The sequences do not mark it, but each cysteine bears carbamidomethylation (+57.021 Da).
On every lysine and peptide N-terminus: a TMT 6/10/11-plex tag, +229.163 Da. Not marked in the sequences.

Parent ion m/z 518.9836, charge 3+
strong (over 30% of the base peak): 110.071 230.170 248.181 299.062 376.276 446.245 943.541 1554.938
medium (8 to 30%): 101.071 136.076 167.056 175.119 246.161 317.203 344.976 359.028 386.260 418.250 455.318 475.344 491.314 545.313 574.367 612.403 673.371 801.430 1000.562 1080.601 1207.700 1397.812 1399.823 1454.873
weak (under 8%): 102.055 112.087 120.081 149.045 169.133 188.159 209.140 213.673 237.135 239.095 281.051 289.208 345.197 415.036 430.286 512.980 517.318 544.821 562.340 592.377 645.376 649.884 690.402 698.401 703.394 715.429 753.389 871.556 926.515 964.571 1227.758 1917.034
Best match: LRSEIDHVK
Confidence: 95%
Mods: only the fixed ones
Formula: C63[13C]8H121N17[15N]2O19
Theoretical neutral mass: 1553.9295 Da
Precursor mass error: -0.4 ppm
Bonds covered: 4 of 8
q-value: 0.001
Order not fixed by the main ion series: L1-E4, I5-D6
Identified fragments: 102.055 = immonium E; 110.071 = immonium H; 112.087 = immonium R-NH3; 230.170 = intact tag; 376.276 = y1+; 475.344 = y2+; 512.980 = prec-H2O+++; 612.403 = y3+; 698.401 = b4-NH3+; 715.429 = b4+; 926.515 = b6-NH3+; 943.541 = b6+; 1080.601 = b7+; 1554.938 = prec+

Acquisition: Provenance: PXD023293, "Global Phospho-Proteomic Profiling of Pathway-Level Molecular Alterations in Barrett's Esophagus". The sample comes from Homo sapiens. Conditions of this sample: material: esophageal biopsy; multiplexed: Barrett's esophagus, paired adjacent normal and non-Barrett's control biopsies. Cleaved with trypsin. Instrument: Q Exactive HF-X. Fragments with a clear isotope pattern were recalculated as singly charged ions.